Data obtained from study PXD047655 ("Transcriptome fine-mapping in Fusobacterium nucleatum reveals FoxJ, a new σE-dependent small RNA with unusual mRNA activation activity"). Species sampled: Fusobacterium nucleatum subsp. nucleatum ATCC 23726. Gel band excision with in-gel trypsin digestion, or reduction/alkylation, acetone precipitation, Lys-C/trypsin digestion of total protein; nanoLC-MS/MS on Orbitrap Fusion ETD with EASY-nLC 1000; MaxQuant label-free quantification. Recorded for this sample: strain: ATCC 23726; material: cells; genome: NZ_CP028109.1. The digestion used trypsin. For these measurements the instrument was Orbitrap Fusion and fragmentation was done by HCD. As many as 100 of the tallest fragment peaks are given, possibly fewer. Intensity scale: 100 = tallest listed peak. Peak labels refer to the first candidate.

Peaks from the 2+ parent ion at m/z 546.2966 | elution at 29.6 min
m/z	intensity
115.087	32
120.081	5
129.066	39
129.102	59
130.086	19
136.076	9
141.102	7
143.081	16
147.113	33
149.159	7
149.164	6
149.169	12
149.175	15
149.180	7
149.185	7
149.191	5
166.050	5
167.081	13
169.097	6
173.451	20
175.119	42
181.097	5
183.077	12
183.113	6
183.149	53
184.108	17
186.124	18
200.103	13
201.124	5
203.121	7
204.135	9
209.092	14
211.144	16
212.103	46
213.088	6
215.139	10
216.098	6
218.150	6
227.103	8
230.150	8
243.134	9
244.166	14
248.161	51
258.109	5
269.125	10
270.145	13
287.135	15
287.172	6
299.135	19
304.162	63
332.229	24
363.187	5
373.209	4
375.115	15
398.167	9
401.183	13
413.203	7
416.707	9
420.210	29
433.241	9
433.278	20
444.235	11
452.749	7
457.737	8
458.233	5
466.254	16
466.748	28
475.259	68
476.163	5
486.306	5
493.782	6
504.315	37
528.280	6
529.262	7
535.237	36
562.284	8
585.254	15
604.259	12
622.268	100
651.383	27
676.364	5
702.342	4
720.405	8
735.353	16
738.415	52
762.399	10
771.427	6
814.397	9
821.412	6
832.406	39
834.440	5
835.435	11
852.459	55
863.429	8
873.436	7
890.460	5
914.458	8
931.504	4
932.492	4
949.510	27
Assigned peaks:
y1: 147.11
y2: 332.23
y3: 433.28
y4: 504.32
y5: 651.38
y6: 738.42
y7: 852.46
y8: 949.51
y8 2+: 475.26
b2: 143.08
y1-H2O: 129.10
y1-NH3: 130.09
y4-H2O: 486.31
y6-H2O: 720.41
y7-H2O: 834.44
y7-NH3: 835.44
y8-H2O: 931.50
y8-NH3: 932.49
y8-H2O 2+: 466.25
y8-NH3 2+: 466.75
a2: 115.09
int PNS: 299.14
F immonium: 120.08
Peptide: AAPNSFATK(+57.02)K (moderate)